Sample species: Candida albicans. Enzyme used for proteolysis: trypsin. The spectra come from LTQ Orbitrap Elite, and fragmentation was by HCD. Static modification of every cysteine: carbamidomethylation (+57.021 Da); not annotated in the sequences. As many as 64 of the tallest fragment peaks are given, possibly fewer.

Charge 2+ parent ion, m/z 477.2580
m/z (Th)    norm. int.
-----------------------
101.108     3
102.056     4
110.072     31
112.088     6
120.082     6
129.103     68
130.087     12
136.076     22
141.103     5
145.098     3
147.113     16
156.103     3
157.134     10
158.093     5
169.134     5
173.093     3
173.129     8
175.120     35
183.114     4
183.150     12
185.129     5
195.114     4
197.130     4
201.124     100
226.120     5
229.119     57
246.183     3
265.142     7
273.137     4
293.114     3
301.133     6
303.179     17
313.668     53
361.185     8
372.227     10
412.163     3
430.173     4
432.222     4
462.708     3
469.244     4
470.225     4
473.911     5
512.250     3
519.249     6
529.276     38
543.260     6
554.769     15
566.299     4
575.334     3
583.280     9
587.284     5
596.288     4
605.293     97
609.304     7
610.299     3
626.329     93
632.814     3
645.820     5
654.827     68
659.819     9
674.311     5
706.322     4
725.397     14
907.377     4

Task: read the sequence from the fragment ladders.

The neutral mass is 952.501 Da for the 2+ precursor at m/z 477.2580.

Series: y; read from: C-terminus; start: water plus a proton (19.018):
y1 175.120: +156.102 = R
y2 303.179: +128.059 = Q
y3 432.222: +129.043 = E
y4 529.276: +97.054 = P
y5 626.329: +97.053 = P
y6 725.397: +99.068 = V
How far from the last y ion to MH+? 228.11 = a gap (could be D + L/I, or E + V, or M + P, in either order)

From these steps alone: [228.11]VPPEQR.

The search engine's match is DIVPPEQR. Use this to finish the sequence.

DI accounts for the 228.11 gap (calc. 228.111).
The peptide's calculated mass is 952.498 Da.

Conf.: firm
Peak identities: 102.056 (immonium E), 112.088 (immonium R-NH3), 158.093 (y1-NH3), 169.134 (int. VP-CO), 175.120 (y1), 195.114 (int. PP), 197.130 (int. VP), 201.124 (a2), 229.119 (b2), 265.142 (y4(2+)), 303.179 (y2), 313.668 (y5(2+)), 432.222 (y3), 512.250 (y4-NH3), 529.276 (y4), 609.304 (y5-NH3), 626.329 (y5), 725.397 (y6)